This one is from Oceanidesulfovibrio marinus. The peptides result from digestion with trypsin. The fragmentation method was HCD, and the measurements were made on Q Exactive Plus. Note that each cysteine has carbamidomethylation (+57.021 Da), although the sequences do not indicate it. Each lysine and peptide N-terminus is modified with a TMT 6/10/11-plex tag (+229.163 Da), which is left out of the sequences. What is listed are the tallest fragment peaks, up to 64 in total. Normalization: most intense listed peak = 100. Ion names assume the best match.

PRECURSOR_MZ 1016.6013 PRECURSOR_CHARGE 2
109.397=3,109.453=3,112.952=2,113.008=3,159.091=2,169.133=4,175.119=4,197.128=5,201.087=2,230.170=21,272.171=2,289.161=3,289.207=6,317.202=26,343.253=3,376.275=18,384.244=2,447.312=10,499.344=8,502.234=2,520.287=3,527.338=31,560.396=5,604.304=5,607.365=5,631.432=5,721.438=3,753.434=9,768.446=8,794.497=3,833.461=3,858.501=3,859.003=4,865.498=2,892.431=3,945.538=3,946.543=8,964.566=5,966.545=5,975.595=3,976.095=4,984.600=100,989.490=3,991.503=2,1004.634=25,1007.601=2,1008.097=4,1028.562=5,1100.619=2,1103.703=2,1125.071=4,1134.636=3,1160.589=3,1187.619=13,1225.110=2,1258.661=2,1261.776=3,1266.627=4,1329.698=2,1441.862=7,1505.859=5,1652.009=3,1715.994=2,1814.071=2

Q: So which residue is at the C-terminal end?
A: Lysine, symbol K.

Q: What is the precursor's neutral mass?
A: 2031.188 Da, i.e. (m/z − 1.00728) × 2.

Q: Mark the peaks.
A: parent-CH4SO 2+ 984.600 | b(3) 527.338 | b(1) 317.202 | y(7) 1004.634 | cleaved tag 230.170 | y(1) 376.275 | y(2) 447.312 | y(12) 2+ 753.434 | a(3) 499.344 | y(12)-CH4SO 1441.862 | a(1) 289.207 | b(8) 1028.562 | b(8)-CH4SO 964.566 | y(12) 1505.859 | y(3) 560.396 | y(4) 631.432 | y(14) 2+ M+1 859.003 | parent-H2O 2+ M+1 1008.097 | y(12)-CH4SO 2+ 721.438 | y(5) 794.497 | y(14) 2+ 858.501 | y(10) 1261.776 | y(8) 1103.703 | parent-H2O 2+ 1007.601 | internal-PM(+15.99)GTV 502.234 | b(7)-CH4SO 865.498 | y(14) 1715.994

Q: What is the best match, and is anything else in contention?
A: SPLPM(+15.99)GTVPLYALAK - 0.99

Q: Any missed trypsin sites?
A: Missed sites: 0.